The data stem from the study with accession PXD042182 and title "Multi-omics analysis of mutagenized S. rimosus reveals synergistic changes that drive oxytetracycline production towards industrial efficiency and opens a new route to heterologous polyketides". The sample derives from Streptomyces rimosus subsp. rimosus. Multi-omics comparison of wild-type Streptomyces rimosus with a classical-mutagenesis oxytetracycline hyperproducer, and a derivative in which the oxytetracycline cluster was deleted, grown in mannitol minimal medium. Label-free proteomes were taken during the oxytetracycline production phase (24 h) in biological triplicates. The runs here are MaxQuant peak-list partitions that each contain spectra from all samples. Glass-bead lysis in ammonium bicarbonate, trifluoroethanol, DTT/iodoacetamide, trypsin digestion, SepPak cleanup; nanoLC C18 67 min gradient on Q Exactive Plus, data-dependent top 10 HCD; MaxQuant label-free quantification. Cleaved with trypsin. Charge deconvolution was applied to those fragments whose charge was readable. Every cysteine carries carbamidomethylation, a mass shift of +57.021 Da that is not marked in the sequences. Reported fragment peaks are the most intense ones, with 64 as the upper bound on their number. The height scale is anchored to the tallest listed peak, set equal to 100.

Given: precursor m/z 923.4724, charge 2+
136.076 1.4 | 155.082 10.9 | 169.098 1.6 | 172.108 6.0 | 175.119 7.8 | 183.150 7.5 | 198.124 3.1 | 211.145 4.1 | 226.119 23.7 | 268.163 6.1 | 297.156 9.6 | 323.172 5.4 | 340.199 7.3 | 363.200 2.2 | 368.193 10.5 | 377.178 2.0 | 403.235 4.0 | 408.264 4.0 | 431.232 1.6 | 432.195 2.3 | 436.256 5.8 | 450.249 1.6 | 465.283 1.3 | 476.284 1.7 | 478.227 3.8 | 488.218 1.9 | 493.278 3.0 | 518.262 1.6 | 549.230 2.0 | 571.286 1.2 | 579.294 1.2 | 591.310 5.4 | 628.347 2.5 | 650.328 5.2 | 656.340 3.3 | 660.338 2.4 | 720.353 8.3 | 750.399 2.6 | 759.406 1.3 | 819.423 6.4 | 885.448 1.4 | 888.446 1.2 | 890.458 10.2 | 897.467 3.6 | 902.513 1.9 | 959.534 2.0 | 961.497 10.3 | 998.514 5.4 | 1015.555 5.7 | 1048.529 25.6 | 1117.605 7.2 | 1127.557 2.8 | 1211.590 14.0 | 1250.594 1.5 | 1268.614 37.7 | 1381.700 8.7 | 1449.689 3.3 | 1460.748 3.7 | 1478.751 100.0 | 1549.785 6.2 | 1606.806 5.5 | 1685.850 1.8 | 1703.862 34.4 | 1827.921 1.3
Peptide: AAPGAPLGYSAAVELTSDR, very high
Explained intensity: 81%
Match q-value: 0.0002
Protein match: CobQ/CobB/MinD/ParA nucleotide binding domain protein (SRIMR7_10690, A0ABY3YXA1)
Residues: 575-593
Precursor neutral mass: 1844.930 Da
Residues whose order the peaks leave open: S17-D18
Peaks accounted for: {"1478.751": "y14", "1268.614": "y12", "1703.862": "y17", "1048.529": "y10", "226.119": "APG internal", "1211.590": "y11", "155.082": "PG internal", "368.193": "b5", "961.497": "y9", "890.458": "y8", "297.156": "b4", "1381.700": "y13", "720.353": "y6", "175.119": "y1", "183.150": "PL-CO internal", "340.199": "a5", "819.423": "y7", "1549.785": "y15", "436.256": "PGAPL internal", "1606.806": "y16", "591.310": "y5", "323.172": "PGAP internal", "211.145": "PL internal", "478.227": "y4", "1460.748": "y14-H2O", "493.278": "PGAPLG internal", "377.178": "y3", "1685.850": "y17-H2O", "518.262": "PLGYS internal", "431.232": "PLGY internal", "169.098": "AP internal", "1250.594": "y12-H2O", "885.448": "b10", "136.076": "imm. Y"}